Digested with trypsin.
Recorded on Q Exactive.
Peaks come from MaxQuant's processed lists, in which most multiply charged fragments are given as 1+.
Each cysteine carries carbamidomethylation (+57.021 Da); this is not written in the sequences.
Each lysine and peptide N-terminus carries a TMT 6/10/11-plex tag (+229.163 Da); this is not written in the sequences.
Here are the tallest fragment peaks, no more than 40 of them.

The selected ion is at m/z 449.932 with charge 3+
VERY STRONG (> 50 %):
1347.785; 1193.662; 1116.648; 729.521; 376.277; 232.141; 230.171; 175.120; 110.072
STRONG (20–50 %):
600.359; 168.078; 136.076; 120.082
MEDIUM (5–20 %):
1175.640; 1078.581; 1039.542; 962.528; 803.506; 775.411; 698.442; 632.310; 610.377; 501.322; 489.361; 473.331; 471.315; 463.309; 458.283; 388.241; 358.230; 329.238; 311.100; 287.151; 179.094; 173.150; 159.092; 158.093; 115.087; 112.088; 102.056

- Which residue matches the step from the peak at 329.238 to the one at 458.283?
  The two peaks differ by 129.045; this matches glutamate (E), residue mass 129.043.

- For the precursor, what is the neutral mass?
  The neutral mass is 1346.774 Da, from (m/z − 1.00728) × 3.

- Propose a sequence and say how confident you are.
  #1 VEWKDGR	very high, 99%

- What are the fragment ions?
  * 102.056 = immonium E
* 112.088 = immonium R-17
* 158.093 = y1-17
* 159.092 = immonium W
* 175.120 = y1
* 230.171 = whole tag
* 232.141 = y2
* 329.238 = b1
* 458.283 = b2
* 1116.648 = b5
* 1347.785 = precursor

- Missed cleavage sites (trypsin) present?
  1 (after K4).